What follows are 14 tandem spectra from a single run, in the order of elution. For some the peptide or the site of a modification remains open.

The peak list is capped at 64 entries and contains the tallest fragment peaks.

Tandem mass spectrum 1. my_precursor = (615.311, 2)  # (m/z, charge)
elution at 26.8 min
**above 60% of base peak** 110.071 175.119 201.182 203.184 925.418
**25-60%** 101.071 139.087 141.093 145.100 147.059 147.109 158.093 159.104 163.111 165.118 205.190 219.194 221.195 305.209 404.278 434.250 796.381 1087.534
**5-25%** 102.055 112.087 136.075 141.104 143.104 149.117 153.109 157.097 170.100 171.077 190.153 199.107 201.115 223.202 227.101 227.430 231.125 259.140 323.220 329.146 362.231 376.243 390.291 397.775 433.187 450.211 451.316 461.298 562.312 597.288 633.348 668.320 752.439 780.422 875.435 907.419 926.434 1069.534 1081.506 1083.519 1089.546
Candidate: [+304.2054]-EQAFC[+71.0371]TR
Chance of being right: 75%
Lower-ranked matches: anything else [25%]
Annotated peaks: 101.071 imm(Q), 102.055 imm(E), 112.087 imm(R-NH3), 158.093 y1-NH3, 175.119 y1, 259.140 y2-NH3, 433.187 y3-NH3, 434.250 b1, 450.211 y3, 562.312 b2, 597.288 y4, 633.348 b3, 668.320 y5, 780.422 b4, 796.381 y6

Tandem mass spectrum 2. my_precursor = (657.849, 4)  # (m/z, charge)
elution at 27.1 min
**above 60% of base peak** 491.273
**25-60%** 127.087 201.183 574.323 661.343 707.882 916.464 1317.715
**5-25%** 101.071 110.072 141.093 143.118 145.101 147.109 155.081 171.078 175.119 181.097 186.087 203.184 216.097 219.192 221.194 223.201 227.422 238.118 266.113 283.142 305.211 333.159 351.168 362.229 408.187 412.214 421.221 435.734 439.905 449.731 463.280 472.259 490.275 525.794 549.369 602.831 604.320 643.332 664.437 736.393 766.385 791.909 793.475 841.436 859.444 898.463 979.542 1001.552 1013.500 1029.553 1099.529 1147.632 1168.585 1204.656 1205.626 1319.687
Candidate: [+304.2054]-GEP[+15.9949]GPTGIQGPP[+15.9949]GPAGEEGK[+304.2054]R
Chance of being right: 75%
Lower-ranked matches: anything else [25%]
Annotated peaks: 101.071 imm(Q), 127.087 internal-GP-CO, 155.081 internal-GP, 171.078 internal-P[+15.9949]G, 175.119 y1, 186.087 internal-QG, 305.211 intact tag, 362.229 b1, 439.905 y10^3, 463.280 a2, 472.259 y11^3, 490.275 y6^2, 491.273 b2, 525.794 y7^2, 574.323 y8^2, 602.831 y9^2, 604.320 b3, 643.332 b4-H2O, 661.343 b4, 664.437 y3, 707.882 y11^2, 736.393 y12^2, 791.909 y13-NH3^2, 793.475 y4, 841.436 b6-H2O, 859.444 b6, 898.463 b7-H2O, 916.464 b7, 979.542 y6, 1001.552 a8, 1029.553 b8, 1147.632 y8, 1204.656 y9, 1317.715 y10

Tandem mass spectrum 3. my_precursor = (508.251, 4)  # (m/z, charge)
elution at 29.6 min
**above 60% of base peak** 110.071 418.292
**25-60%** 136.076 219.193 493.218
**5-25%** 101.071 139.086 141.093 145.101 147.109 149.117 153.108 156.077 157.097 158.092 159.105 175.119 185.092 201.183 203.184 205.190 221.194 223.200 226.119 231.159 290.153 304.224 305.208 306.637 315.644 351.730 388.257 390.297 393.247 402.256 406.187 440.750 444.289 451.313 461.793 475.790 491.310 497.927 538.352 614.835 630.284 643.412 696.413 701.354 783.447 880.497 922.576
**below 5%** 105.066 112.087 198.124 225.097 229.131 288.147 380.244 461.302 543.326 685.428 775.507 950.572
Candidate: [+304.2054]-RLQTFYDGN[+0.9840]HSC[+57.0215]AR
Chance of being right: 70%
Lower-ranked matches: [+304.2054]-RLQTFYDGNHSC[+57.0215]AR via the M+1 peak [30%]
Annotated peaks (best match): 101.071 imm(Q), 110.071 imm(H), 112.087 imm(R-NH3), 136.076 imm(Y), 158.092 y1-NH3, 175.119 y1, 229.131 y2-NH3, 231.159 b1^2, 306.637 y5-H2O^2, 315.644 y5^2, 351.730 b3^2, 393.247 b4-H2O^2, 402.256 b4^2, 406.187 y3, 475.790 b5^2, 493.218 y4, 614.835 b7^2, 685.428 b3-NH3, 922.576 a5, 950.572 b5

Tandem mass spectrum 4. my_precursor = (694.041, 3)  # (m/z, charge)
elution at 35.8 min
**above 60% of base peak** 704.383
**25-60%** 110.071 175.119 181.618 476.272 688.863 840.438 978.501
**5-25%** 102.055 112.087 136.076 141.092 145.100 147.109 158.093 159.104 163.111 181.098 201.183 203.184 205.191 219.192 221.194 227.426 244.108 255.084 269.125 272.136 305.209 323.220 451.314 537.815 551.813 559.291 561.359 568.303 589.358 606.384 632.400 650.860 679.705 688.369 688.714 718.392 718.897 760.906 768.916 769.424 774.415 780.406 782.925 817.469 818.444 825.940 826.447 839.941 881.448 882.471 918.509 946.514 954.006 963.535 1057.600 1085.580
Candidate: no reliable match

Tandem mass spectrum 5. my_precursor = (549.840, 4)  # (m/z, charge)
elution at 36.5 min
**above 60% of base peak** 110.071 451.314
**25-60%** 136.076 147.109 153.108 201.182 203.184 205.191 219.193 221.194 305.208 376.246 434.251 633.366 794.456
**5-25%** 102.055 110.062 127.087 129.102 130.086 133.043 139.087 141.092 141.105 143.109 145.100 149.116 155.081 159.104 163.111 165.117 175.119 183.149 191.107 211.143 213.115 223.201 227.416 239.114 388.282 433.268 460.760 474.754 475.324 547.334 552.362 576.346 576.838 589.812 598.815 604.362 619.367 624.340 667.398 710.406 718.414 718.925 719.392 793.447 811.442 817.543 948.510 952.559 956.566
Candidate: [+304.2054]-AVEDK[+304.2054]NIGPLVK[+304.2054] via the M+1 peak
Chance of being right: 98%
Annotated peaks: 102.055 imm(E), 376.246 b1, 451.314 y1, 475.324 b2, 576.346 b5^2, 604.362 b3, 633.366 b6^2, 718.414 b8^2, 719.392 b4, 817.543 y5

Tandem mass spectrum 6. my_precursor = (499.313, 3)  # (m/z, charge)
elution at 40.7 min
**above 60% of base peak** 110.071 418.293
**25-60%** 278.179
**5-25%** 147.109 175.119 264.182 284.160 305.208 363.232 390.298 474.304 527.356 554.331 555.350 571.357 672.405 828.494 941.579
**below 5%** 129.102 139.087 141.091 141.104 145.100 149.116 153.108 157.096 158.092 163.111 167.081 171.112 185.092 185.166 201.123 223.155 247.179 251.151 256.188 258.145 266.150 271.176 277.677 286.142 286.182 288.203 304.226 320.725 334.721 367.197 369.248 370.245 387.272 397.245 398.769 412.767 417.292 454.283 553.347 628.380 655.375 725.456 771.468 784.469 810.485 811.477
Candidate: [+304.2054]-LHLGVTPSVIR
Chance of being right: 99%
Annotated peaks: 110.071 imm(H), 129.102 internal-GV-CO, 157.096 internal-GV, 158.092 y1-NH3, 167.081 internal-PS-H2O, 171.112 internal-LG, 175.119 y1, 185.092 internal-PS, 201.123 internal-VT, 223.155 internal-HL-CO, 251.151 internal-HL, 258.145 internal-GVT, 266.150 internal-PSV-H2O, 271.176 y2-NH3, 278.179 b2^2, 284.160 internal-PSV, 286.142 internal-TPS, 286.182 y5^2, 288.203 y2, 334.721 b3^2, 363.232 b4^2, 370.245 y3-NH3, 387.272 y3, 390.298 a1, 397.245 internal-PSVI, 412.767 b5^2, 418.293 b1, 454.283 b6-H2O^2, 474.304 y4, 527.356 a2, 553.347 y5-H2O, 554.331 y5-NH3, 555.350 b2, 571.357 y5, 655.375 y6-NH3, 672.405 y6, 725.456 b4, 771.468 y7, 810.485 y8-H2O, 828.494 y8, 941.579 y9

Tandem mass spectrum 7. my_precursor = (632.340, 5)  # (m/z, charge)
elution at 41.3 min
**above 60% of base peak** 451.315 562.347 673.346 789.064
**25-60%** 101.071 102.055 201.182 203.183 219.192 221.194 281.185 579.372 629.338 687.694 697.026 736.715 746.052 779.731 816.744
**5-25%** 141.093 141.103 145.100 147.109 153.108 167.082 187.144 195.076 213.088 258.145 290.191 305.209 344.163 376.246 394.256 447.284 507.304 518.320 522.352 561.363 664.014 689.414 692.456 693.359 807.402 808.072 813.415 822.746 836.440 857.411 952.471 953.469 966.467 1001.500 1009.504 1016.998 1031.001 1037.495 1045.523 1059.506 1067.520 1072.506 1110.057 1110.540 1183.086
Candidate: [+304.2054]-AAALRPEEDGAFRP[+15.9949]SEAFETLQK[+304.2054]
Chance of being right: 65%
Lower-ranked matches: anything else [35%]
Annotated peaks: 101.071 imm(Q), 102.055 imm(E), 290.191 y2^2, 305.209 intact tag, 376.246 b1, 394.256 b5^2, 447.284 b2, 451.315 y1, 507.304 b7^2, 518.320 b3, 561.363 y2-H2O, 562.347 y2-NH3, 579.372 y2, 629.338 b9^2, 673.346 b16^3, 692.456 y3, 693.359 b11^2, 697.026 b17^3, 746.052 b18^3, 789.064 b19^3, 822.746 b20^3, 836.440 b13-NH3^2, 1009.504 b16^2, 1110.057 b18-NH3^2, 1183.086 b19^2

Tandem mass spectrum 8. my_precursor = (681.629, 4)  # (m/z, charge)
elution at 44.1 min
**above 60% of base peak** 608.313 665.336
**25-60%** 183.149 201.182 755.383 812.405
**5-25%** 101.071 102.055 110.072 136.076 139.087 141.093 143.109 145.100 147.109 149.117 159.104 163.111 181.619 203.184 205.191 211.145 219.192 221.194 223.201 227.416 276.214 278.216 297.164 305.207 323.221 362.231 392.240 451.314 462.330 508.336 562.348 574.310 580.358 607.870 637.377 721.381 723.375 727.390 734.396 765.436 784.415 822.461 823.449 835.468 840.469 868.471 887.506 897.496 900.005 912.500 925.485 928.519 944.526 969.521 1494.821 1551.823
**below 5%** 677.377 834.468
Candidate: [+304.2054]-STDFIPIK[+304.2054]EDFGQE[+57.0215]K[+304.2054]
Chance of being right: 30%
Lower-ranked matches: [+304.2054]-STDFIPIK[+304.2054]ED[+57.0215]FGQEK[+304.2054] [20%]; [+304.2054]-STDFIPIK[+304.2054]E[+57.0215]DFGQEK[+304.2054] [20%]; anything else [30%]
Annotated peaks (best match): 101.071 imm(Q), 102.055 imm(E), 392.240 b1, 451.314 y1, 608.313 b3, 637.377 y2, 677.377 precursor-NH3^4, 727.390 a4, 755.383 b4, 765.436 y3, 822.461 y4, 823.449 y8^2, 840.469 a5, 868.471 b5, 887.506 internal-PIK[+304.2054]ED, 928.519 y10^2, 969.521 y5

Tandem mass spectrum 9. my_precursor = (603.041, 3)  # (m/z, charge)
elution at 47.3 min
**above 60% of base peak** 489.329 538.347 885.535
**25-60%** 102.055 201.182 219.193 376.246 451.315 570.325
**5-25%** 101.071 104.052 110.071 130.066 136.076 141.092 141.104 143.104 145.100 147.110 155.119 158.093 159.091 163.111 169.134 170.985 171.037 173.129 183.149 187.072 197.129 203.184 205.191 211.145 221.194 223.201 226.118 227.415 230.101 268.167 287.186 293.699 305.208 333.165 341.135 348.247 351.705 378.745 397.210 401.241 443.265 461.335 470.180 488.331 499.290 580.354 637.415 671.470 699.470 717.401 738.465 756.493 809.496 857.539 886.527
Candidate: [+304.2054]-ALPIGEIATVSK[+304.2054]
Chance of being right: 99%
Annotated peaks: 102.055 imm(E), 305.208 intact tag, 348.247 a1, 376.246 b1, 451.315 y1, 461.335 a2, 489.329 b2, 538.347 y2, 637.415 y3, 671.470 a4, 699.470 b4, 738.465 y4, 756.493 b5, 809.496 y5, 857.539 a6, 885.535 b6

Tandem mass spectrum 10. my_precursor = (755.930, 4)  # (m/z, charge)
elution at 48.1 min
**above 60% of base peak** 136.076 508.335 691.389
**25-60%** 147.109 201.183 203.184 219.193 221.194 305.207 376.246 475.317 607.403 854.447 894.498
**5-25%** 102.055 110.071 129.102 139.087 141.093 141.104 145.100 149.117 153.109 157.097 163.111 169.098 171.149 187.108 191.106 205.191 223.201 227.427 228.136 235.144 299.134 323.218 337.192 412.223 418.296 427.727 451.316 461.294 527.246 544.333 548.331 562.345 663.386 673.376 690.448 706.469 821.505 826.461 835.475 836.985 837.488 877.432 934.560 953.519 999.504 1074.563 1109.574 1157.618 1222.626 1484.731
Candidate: [+304.2054]-AVSEYVSSIK[+304.2054]DPSNLDVVGK[+304.2054] via the M+1 peak
Chance of being right: 95%
Annotated peaks: 102.055 imm(E), 129.102 internal-VG-CO, 136.076 imm(Y), 157.097 internal-VG, 169.098 internal-VS-H2O, 187.108 internal-VS, 299.134 internal-PSN, 376.246 b1, 451.316 y1, 475.317 b2, 508.335 y2, 527.246 internal-PSNLD, 544.333 b3-H2O, 548.331 internal-K[+304.2054]D, 562.345 b3, 607.403 y3, 673.376 b4-H2O, 691.389 b4, 706.469 y4, 821.505 y5, 826.461 a5, 836.985 b10^2, 837.488 b10^2 isotope, 854.447 b5, 894.498 b11^2, 953.519 b6, 1109.574 b8-H2O, 1157.618 b16^2

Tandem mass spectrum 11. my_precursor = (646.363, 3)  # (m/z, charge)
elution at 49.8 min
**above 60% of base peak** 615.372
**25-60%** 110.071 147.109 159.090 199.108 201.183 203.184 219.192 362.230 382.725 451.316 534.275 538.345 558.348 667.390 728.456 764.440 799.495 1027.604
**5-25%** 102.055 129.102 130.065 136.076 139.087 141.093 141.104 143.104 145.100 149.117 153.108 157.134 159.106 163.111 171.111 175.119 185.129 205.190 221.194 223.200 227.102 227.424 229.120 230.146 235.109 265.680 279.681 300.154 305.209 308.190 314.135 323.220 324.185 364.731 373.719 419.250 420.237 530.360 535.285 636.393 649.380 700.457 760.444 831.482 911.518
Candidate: no peptide assigned

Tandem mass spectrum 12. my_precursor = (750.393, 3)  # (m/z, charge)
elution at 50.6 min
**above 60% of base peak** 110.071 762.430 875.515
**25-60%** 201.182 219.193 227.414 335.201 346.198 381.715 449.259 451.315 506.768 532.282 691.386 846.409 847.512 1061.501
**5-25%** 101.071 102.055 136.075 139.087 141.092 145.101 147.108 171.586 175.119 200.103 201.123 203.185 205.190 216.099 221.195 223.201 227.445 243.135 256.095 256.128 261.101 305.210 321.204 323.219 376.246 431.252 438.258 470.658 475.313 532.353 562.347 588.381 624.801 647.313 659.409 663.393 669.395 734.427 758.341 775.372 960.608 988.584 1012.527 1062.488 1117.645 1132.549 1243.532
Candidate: unknown

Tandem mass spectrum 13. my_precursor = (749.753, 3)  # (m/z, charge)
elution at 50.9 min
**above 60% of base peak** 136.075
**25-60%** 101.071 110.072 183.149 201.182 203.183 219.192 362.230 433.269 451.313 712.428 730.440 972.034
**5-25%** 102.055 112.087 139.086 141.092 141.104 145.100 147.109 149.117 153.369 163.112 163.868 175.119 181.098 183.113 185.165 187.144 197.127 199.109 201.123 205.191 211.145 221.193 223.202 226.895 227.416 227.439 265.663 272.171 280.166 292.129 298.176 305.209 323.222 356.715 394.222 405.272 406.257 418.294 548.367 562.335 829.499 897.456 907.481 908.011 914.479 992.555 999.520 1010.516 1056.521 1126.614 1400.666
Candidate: [+304.2054]-GAPISVYQVIVEEERPR via the M+1 peak
Chance of being right: 99%
Annotated peaks: 101.071 imm(Q), 102.055 imm(E), 112.087 imm(R-NH3), 136.075 imm(Y), 175.119 y1, 272.171 y2, 280.166 internal-PIS-H2O, 298.176 internal-PIS, 305.209 intact tag, 362.230 b1, 405.272 a2, 433.269 b2, 712.428 b5-H2O, 730.440 b5, 829.499 b6, 897.456 y7-NH3, 907.481 y15^2, 914.479 y7, 992.555 b7, 1010.516 y8-NH3, 1126.614 y9

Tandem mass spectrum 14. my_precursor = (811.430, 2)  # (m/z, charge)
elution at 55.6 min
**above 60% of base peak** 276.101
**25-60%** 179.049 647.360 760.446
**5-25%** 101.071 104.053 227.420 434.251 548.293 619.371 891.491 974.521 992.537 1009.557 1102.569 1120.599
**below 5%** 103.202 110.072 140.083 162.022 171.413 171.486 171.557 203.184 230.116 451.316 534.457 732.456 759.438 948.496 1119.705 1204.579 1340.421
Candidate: [+304.2054]-ENVIMTQILPC[+57.0215]
Chance of being right: 99%
Annotated peaks: 101.071 imm(Q), 104.053 imm(M), 179.049 y1, 276.101 y2, 434.251 b1, 548.293 b2, 619.371 a3, 647.360 b3, 732.456 a4, 760.446 b4, 891.491 b5, 974.521 b6-H2O, 992.537 b6, 1102.569 b7-H2O, 1120.599 b7

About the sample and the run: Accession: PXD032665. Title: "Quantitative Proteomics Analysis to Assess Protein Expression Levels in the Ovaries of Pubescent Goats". Sample organism: Capra hircus. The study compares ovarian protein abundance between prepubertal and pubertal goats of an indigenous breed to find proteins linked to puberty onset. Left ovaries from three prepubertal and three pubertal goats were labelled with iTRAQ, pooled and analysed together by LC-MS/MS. Sample conditions: strain: Anhui white goat; material: ovary; itraq mix: prepubertal and pubertal ovaries. Enzymatic digestion was performed using trypsin. Instrument of acquisition: Q Exactive HF.